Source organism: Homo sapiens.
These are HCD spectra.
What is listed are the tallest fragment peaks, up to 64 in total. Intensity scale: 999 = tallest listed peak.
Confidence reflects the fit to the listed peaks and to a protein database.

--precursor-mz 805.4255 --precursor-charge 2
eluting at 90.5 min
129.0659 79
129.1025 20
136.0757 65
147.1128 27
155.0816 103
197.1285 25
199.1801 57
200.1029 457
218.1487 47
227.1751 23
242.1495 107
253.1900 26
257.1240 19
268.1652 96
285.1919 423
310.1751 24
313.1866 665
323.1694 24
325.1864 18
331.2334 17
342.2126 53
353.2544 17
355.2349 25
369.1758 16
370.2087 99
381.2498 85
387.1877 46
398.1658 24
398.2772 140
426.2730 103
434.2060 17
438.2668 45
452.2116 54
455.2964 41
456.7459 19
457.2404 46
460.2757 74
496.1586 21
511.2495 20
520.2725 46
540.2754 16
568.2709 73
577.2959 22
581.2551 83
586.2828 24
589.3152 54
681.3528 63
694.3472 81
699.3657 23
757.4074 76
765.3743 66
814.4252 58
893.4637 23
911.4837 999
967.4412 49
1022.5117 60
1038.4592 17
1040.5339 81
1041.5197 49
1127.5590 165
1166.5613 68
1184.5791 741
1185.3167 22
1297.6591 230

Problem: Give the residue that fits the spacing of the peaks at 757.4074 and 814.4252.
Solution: The residue mass of glycine (G) is 57.0215, which matches the gap of 57.0178.

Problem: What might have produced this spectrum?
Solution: AGALIGSEPGPAEELAK [0.99]

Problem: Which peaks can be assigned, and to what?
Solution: 129.0659 = b2, 129.1025 = y1-H2O, 147.1128 = y1, 155.0816 = internal-PG, 199.1801 = internal-LI-CO, 200.1029 = b3, 218.1487 = y2, 227.1751 = internal-LI, 242.1495 = internal-GAL, 285.1919 = a4, 313.1866 = b4, 323.1694 = internal-PGPA, 331.2334 = y3, 355.2349 = internal-GALI, 387.1877 = internal-IGSE, 398.2772 = a5, 426.2730 = b5, 452.2116 = internal-PGPAE, 460.2757 = y4, 581.2551 = internal-PGPAEE, 589.3152 = y5, 681.3528 = b8-H2O, 699.3657 = b8, 757.4074 = y7, 814.4252 = y8, 893.4637 = y9-H2O, 911.4837 = y9, 1022.5117 = y10-H2O, 1040.5339 = y10, 1127.5590 = y11, 1166.5613 = y12-H2O, 1184.5791 = y12, 1297.6591 = y13

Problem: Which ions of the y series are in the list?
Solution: y1, y2, y3, y4, y5, y7, y8, y9, y10, y11, y12 and y13.